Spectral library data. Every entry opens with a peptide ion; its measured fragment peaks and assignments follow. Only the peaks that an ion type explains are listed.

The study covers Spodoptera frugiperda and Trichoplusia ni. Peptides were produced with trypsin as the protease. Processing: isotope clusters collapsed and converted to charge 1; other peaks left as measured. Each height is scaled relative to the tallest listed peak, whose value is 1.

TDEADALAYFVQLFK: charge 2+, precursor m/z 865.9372
(120.08,1.000) imm. F
(129.10,0.605) y1-H2O
(130.09,0.227) y1-NH3
(136.08,0.483) imm. Y
(147.11,0.376) y1
(185.13,0.070) AL internal
(187.07,0.059) AD internal
(189.09,0.298) a2
(201.09,0.061) EA internal
(217.08,0.833) b2
(228.13,0.118) VQ internal
(242.15,0.062) QL internal
(245.08,0.315) DE internal
(283.14,0.102) YF-CO internal
(294.18,0.393) y2
(298.10,0.070) DEA-H2O internal
(311.14,0.055) YF internal
(316.11,0.288) DEA internal
(341.22,0.071) VQL internal
(346.12,0.271) b3
(371.19,0.056) ADAL internal
(375.20,0.125) FVQ internal
(382.18,0.247) AYF internal
(407.27,0.111) y3
(417.16,0.095) b4
(488.29,0.059) FVQL internal
(514.17,0.063) b5-H2O
(532.19,0.063) b5
(535.33,0.123) y4
(585.21,0.076) b6-H2O
(634.39,0.079) y5
(781.46,0.194) y6
(944.52,0.263) y7
(1015.56,0.393) y8
(1314.71,0.064) y11
Match probability: 0.99

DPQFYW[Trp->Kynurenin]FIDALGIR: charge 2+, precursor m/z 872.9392
(120.08,0.335) imm. F
(136.08,0.407) imm. Y
(158.09,0.046) y1-NH3
(175.12,0.369) y1
(185.09,0.319) a2
(195.08,0.086) b2-H2O
(198.12,0.042) PQ-CO internal
(213.09,0.174) b2
(226.12,0.308) PQ internal
(248.14,0.042) QF-CO internal
(276.14,0.032) QF internal
(288.20,0.048) y2
(323.14,0.157) b3-H2O
(341.15,0.473) b3
(345.23,0.149) y3
(354.14,0.100) YW[Trp->Kynurenin] internal
(373.19,0.043) PQF internal
(458.31,0.050) y4
(460.22,0.097) a4
(488.21,0.188) b4
(529.35,0.825) y5
(644.37,0.265) y6
(757.45,0.207) y7
(904.52,0.452) y8
(1094.60,0.512) y9
(1257.66,1.000) y10
(1404.74,0.351) y11
(1405.73,0.371) y11 isotope
(1515.76,0.039) y12-NH3
Match probability: 0.90

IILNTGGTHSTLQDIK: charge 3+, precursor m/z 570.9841
(110.07,0.319) imm. H
(129.10,0.294) y1-H2O
(130.09,0.211) y1-NH3
(147.11,0.406) y1
(159.08,0.026) TG internal
(187.14,0.048) TL-CO internal
(188.10,0.036) NT-CO internal
(197.13,0.057) TL-H2O internal
(199.18,1.000) a2
(200.14,0.032) LN-CO internal
(201.12,0.064) DI-CO internal
(215.14,0.126) TL internal
(216.10,0.085) NT internal
(225.10,0.035) HS internal
(227.18,0.322) b2
(228.13,0.143) LN internal
(229.12,0.028) DI internal
(239.11,0.026) TH internal
(242.19,0.039) y2-H2O
(244.09,0.044) QD internal
(260.20,0.446) y2
(357.18,0.033) LQD internal
(375.22,0.065) y3
(503.28,0.031) y4
(717.42,0.049) y6
(804.44,0.138) y7
(941.51,0.138) y8
(1099.57,0.037) y10
(1138.58,0.033) y11-H2O
(1156.59,0.140) y11
(1239.64,0.062) y12-H2O
(1257.65,0.154) y12
(1354.66,0.062) y13-NH3
(1371.69,0.077) y13
(1466.75,0.058) y14-H2O
(1484.77,0.116) y14
Match probability: 0.99

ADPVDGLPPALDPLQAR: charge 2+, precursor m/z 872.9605
(175.12,0.038) y1
(284.12,0.043) b3
(286.14,0.051) DGL internal
(312.16,0.205) DPV internal
(369.18,0.085) PVDG internal
(383.19,0.028) b4
(482.26,0.039) PVDGL internal
(494.26,0.075) PPALD internal
(555.24,0.055) b6
(584.35,0.656) y5
(650.32,0.018) b7-H2O
(668.32,0.112) b7
(699.38,0.030) y6
(883.49,0.031) y8
(980.55,0.145) y9
(1059.59,0.032) y10-H2O
(1077.60,1.000) y10
(1247.71,0.045) y12
(1362.74,0.031) y13
Match probability: 0.90